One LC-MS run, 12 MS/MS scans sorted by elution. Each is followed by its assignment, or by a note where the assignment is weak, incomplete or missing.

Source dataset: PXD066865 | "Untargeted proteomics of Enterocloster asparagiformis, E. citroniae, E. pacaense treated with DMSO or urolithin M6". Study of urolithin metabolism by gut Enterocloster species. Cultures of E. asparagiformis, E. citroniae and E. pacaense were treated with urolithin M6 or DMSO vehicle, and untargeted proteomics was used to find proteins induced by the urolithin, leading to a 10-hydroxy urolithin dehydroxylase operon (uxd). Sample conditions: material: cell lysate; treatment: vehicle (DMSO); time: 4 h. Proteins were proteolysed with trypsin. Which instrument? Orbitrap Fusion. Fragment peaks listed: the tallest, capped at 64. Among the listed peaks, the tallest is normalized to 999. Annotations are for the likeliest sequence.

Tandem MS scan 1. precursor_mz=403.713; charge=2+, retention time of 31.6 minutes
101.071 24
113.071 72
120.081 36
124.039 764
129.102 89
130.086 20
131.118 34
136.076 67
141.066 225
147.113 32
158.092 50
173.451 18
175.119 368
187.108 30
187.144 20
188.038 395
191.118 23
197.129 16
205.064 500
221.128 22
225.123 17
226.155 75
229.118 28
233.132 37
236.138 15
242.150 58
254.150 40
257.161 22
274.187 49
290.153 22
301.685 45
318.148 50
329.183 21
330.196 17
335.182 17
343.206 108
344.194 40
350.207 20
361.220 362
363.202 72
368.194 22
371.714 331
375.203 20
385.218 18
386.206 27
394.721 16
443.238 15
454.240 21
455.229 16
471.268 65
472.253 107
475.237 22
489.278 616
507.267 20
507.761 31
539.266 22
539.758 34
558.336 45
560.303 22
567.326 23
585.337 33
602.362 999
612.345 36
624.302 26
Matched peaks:
ion	m/z
Imm-Q	101.071
b2-CH4SO+	141.066
y1-NH3+	158.092
y1+	175.119
internal-SV	187.108
b2+	205.064
y4-H2O++	236.138
internal-IQ	242.150
b3-CH4SO+	254.150
y2-NH3+	257.161
y2+	274.187
a3+	290.153
y5++	301.685
b3+	318.148
internal-IQS	329.183
y3-H2O+	343.206
y3-NH3+	344.194
y3+	361.220
p-CH4SO++	371.714
y6++	375.203
y4-H2O+	471.268
y4-NH3+	472.253
y4+	489.278
y5-NH3+	585.337
y5+	602.362
Interpretation: GM[+15.9949]IQSVR
Reliability: 0.95
Alternatives: none close
Mods: oxidation on M2; Explained intensity: 65%; Bond coverage: 6 of 6; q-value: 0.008; Protein: Large ribosomal subunit protein uL30 (rpmD, C0CVG9); Precursor neutral mass: 805.411 Da

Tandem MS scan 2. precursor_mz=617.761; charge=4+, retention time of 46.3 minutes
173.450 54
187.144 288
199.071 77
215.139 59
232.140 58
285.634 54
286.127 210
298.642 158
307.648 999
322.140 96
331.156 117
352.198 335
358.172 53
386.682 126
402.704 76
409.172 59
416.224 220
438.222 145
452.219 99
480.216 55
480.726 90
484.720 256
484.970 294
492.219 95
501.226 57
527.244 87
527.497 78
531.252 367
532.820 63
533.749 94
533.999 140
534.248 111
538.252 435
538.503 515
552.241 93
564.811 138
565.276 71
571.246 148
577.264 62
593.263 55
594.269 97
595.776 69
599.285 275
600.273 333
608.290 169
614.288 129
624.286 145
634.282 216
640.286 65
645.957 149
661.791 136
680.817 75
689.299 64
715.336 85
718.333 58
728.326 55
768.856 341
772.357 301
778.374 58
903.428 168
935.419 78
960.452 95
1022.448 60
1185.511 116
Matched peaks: no ion series assigned
Interpretation: unassigned
Precursor neutral mass: 2467.015 Da

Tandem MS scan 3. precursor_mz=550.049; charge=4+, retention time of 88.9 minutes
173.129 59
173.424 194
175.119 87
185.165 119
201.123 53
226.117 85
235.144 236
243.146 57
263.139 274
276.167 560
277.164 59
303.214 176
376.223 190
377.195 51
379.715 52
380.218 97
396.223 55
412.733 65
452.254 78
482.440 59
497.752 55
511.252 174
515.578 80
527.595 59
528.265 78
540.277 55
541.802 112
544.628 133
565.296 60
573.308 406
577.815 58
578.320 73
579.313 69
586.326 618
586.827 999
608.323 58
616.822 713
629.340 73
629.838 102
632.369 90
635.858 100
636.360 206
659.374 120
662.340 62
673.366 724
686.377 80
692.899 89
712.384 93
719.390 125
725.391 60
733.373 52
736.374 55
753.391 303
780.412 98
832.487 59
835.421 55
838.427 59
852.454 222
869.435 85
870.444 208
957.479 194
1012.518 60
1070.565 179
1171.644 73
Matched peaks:
ion	m/z
y1+	175.119
b2-NH3+	226.117
b2+	243.146
y2+	276.167
b7++	377.195
internal-PLGQ	396.223
internal-PLGQD	511.252
b16+++	565.296
y10++	573.308
y11++	616.822
y12++	673.366
a7+	725.391
b7+	753.391
y14++	780.412
b8-NH3+	835.421
b8+	852.454
Interpretation: NKPLGQDVISPSRFPGIDTR
Reliability: 0.90
Alternatives: none close
Mods: none; Explained intensity: 37%; Bond coverage: 9 of 19; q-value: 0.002; Protein: Glutamate synthase-related protein (WMQ36_09415, A0ABV1D7V6); Precursor neutral mass: 2196.167 Da

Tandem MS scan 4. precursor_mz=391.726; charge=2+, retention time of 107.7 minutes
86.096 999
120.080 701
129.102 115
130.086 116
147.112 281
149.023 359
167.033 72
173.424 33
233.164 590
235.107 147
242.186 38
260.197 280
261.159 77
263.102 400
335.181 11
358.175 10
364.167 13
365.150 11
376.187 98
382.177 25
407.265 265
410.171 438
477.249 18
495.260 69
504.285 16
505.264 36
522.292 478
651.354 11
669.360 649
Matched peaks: no ion series assigned
Interpretation: unidentified
Precursor neutral mass: 781.437 Da

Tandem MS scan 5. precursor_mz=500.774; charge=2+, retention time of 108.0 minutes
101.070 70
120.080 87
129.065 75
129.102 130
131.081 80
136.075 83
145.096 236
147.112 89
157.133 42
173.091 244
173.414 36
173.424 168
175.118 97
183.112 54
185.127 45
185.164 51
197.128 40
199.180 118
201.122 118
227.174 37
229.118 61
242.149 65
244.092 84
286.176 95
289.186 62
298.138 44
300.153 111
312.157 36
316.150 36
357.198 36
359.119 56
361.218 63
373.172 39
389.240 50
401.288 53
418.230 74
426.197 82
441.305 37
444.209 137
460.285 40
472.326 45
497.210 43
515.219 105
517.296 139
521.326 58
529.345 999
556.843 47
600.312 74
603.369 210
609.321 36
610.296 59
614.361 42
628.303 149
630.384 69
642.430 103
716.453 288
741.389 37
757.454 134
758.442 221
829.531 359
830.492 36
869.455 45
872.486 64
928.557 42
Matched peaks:
ion	m/z
a1+	101.070
y1-H2O+	129.102
y1+	147.112
y4+	517.296
y5+	630.384
y6+	758.442
y7+	872.486
Interpretation: QNQLLQEK
Reliability: 0.80
Alternatives: something unlisted [0.20]
Precursor neutral mass: 999.533 Da
Further peaks fit a co-eluting peptide: TALITLLEK [z=2] - b2+ 173.091, b3+ 286.176, y3+ 389.240, y5+ 603.369, y6+ 716.453

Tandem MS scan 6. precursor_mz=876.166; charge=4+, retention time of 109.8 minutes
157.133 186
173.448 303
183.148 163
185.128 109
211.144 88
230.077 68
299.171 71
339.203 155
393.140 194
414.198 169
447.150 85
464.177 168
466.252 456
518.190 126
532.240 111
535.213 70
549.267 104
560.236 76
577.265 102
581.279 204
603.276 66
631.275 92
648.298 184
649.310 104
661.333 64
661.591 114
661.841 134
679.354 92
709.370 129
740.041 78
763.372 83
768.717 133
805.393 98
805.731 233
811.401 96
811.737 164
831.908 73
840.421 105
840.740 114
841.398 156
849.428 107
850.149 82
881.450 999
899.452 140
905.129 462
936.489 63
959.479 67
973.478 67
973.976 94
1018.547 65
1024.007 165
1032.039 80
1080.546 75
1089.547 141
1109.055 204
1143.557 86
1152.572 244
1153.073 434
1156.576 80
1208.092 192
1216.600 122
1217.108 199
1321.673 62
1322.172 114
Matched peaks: no ion series assigned
Interpretation: no reliable match
Precursor neutral mass: 3500.635 Da

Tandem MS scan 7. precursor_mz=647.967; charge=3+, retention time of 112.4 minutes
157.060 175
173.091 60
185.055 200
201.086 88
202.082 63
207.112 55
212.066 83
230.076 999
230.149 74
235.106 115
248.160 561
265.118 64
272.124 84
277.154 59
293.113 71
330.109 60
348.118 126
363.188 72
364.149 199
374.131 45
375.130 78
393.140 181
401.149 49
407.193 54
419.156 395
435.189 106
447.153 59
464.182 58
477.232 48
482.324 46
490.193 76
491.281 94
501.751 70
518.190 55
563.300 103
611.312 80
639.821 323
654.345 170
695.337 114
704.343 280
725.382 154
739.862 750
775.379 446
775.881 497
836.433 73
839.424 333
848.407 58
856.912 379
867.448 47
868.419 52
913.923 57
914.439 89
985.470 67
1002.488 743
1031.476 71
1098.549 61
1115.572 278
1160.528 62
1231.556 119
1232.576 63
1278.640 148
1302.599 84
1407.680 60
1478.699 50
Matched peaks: no ion series assigned
Interpretation: unknown
Precursor neutral mass: 1940.879 Da

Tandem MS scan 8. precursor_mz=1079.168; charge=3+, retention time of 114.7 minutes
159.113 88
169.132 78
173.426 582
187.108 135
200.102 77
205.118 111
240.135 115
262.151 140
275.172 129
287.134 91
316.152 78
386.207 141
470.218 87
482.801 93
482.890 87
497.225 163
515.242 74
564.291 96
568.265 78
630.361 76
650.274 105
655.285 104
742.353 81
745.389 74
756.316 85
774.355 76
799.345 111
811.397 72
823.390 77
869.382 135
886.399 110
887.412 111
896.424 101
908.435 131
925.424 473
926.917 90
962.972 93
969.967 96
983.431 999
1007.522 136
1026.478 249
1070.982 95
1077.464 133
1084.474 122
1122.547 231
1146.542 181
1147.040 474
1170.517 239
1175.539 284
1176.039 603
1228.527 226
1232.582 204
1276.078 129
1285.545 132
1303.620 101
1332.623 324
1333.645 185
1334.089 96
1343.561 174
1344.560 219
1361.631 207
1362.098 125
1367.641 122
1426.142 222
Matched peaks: no ion series assigned
Interpretation: not identified
Precursor neutral mass: 3234.482 Da

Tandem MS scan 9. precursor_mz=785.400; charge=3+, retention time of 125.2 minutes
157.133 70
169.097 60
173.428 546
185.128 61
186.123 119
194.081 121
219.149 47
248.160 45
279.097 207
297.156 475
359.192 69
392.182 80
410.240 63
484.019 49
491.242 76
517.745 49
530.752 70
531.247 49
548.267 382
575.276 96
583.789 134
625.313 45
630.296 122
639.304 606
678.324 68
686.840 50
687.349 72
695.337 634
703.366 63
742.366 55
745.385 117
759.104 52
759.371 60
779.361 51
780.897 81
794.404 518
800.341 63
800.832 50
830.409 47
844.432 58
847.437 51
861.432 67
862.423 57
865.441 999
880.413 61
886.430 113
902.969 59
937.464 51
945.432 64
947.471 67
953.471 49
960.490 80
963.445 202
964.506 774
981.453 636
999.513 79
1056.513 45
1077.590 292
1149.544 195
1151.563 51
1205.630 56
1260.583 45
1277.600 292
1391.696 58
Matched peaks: no ion series assigned
Interpretation: none found
Precursor neutral mass: 2353.178 Da

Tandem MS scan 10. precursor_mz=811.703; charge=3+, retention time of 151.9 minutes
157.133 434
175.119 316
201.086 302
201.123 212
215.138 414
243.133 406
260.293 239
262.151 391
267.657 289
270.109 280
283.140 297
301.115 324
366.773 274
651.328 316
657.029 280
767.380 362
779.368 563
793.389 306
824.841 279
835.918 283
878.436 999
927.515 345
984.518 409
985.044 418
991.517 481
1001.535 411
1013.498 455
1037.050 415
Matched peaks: no ion series assigned
Interpretation: no confident match
Precursor neutral mass: 2432.087 Da

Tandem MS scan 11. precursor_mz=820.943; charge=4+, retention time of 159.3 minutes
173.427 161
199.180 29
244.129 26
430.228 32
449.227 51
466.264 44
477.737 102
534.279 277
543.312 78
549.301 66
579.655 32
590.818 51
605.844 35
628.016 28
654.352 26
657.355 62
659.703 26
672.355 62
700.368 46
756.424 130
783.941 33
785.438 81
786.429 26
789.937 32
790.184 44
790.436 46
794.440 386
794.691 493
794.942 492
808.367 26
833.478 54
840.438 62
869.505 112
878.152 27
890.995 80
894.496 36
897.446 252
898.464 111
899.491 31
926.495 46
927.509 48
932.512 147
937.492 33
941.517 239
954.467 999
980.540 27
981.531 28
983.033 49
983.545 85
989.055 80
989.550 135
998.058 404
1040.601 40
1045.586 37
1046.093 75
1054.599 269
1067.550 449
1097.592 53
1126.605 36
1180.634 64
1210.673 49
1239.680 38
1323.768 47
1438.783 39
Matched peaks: no ion series assigned
Interpretation: no reliable match
Precursor neutral mass: 3279.743 Da

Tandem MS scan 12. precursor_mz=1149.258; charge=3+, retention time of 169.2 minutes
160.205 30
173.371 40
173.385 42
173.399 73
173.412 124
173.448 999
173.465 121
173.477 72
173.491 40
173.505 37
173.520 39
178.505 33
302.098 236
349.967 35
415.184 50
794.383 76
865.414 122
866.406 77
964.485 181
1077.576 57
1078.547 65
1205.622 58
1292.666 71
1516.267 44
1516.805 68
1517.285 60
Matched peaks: no ion series assigned
Interpretation: not identified
Precursor neutral mass: 3444.752 Da